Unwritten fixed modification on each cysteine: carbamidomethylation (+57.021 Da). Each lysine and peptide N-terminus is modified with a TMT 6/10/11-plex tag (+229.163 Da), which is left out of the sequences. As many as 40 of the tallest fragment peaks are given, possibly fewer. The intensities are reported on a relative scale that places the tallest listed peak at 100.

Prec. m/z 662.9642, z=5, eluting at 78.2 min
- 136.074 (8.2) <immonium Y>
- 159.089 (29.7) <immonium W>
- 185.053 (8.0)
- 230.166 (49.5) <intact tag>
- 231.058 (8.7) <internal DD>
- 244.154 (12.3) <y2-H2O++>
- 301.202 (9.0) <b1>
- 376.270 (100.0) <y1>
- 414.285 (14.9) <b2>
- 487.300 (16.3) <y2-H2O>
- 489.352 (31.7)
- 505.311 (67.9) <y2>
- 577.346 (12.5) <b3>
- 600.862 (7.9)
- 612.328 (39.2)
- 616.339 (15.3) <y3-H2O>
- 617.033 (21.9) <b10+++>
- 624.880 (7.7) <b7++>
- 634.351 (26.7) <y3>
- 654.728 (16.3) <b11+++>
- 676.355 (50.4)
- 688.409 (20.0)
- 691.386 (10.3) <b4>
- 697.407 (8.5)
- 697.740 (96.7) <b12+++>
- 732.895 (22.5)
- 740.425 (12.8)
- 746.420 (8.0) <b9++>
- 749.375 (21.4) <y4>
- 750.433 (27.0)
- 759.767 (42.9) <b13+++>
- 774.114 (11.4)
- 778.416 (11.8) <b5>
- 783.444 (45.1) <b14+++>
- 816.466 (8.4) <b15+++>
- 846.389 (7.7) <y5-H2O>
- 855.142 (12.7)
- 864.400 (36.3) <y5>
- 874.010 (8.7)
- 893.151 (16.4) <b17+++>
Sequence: ALYNSIKNEKLEWAVDDEEK [0.99]
Formula: C138[13C]16H244N30[15N]4O45 | Error: -12.7 ppm | Matched intensity: 73% | Organism: Mus musculus

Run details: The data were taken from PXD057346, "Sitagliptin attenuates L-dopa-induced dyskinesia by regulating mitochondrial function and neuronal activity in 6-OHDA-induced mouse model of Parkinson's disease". The sample comes from Mus musculus. Recorded for this sample: run type: fraction series; material: striatum; mixed conditions: vehicle + L-dopa and sitagliptin + L-dopa; fraction: fraction 09. Digestion was done with trypsin. The spectra come from Orbitrap Exploris 240, and fragmentation was by HCD.